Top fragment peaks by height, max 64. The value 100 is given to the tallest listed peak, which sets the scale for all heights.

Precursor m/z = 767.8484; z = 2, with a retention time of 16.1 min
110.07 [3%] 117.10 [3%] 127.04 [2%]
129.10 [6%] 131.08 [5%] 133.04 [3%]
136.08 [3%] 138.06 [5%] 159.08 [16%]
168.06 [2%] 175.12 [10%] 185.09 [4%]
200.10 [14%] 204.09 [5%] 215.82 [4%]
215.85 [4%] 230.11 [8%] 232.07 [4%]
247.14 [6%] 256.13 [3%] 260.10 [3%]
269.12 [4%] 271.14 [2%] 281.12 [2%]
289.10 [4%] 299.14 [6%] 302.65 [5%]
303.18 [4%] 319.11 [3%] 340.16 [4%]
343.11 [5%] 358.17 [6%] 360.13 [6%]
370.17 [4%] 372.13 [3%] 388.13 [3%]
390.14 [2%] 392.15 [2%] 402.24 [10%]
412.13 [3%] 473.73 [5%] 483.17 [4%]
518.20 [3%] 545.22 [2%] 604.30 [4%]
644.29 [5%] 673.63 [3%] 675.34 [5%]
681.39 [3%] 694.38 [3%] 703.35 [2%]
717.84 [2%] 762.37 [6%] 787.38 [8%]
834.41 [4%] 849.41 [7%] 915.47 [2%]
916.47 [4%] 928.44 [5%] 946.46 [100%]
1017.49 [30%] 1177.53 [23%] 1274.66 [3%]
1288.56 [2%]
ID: SAAQC[Carbamidomethyl]APSSASDVQR
Certainty: confident
Next best: none in contention
Precursor mass error: -1.3 ppm
Matched intensity: 69%
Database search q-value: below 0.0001
Source protein: Vacuolar protein sorting-associated protein 16 homolog (EmuJ_001011100, A0A068YC86)
Position in protein: 398-412
Species: Echinococcus multilocularis
Measured neutral mass: 1533.682 Da
Order not shown by the fragments: S1-A2, S11-D12
Peak identities: 131.08 is a2, 133.04 is C(cam) immonium, 159.08 is b2, 175.12 is y1, 185.09 is internal-PS, 200.10 is internal-AQ, 230.11 is b3, 232.07 is internal-C[Carbamidomethyl]A, 256.13 is internal-APS, 271.14 is internal-AAQ, 289.10 is internal-QC[Carbamidomethyl], 303.18 is y2, 340.16 is b4-H2O, 358.17 is b4, 360.13 is internal-AQC[Carbamidomethyl], 402.24 is y3, 473.73 is y9²⁺, 518.20 is b5, 545.22 is internal-PSSASD, 604.30 is y5, 644.29 is y12-H2O²⁺, 675.34 is y6, 762.37 is y7, 849.41 is y8, 946.46 is y9, 1017.49 is y10, 1177.53 is y11, 1288.56 is y12-NH3

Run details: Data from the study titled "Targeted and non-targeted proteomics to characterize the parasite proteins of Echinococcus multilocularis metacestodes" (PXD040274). The biological material was derived from Echinococcus multilocularis. Recorded for this sample: material: metacestode vesicle tissue; method: nanoLC C18, Q Exactive, data-dependent label-free. Cleaved with trypsin. Precursor fragmentation: HCD.